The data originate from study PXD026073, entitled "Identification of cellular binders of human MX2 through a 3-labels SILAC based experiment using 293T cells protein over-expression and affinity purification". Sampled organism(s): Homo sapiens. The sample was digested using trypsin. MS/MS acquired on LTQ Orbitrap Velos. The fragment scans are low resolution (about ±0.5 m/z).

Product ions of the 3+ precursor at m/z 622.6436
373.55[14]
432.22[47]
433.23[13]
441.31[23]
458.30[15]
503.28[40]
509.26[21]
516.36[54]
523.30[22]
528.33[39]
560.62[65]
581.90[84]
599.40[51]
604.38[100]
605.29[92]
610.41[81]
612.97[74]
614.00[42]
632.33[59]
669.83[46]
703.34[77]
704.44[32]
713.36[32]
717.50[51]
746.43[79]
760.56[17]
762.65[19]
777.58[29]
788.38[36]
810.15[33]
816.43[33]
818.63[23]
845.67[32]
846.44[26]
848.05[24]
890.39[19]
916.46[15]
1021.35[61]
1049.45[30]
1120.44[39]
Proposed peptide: FGVEQDVDMVFASFIR[Label:13C(6)]
P(correct): 90%
PTMs: a heavy SILAC label on R16; Chemical formula: C79[13C]6H126N20O25S; Calculated monoisotopic mass: 1864.9125 Da; Precursor mass error: -1.9 ppm; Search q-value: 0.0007; Protein: Pyruvate kinase PKM (PKM, P14618); Stretches of unproven order: F1-E4, Q5-D8, F14-R16
Fragment assignments:
441.31	y3
528.33	y4
560.62	b10 2+
599.40	y5
669.83	b12 2+
713.36	b13 2+
717.50	y12 2+
746.43	y6
845.67	y7
890.39	b8
1021.35	b9
1120.44	b10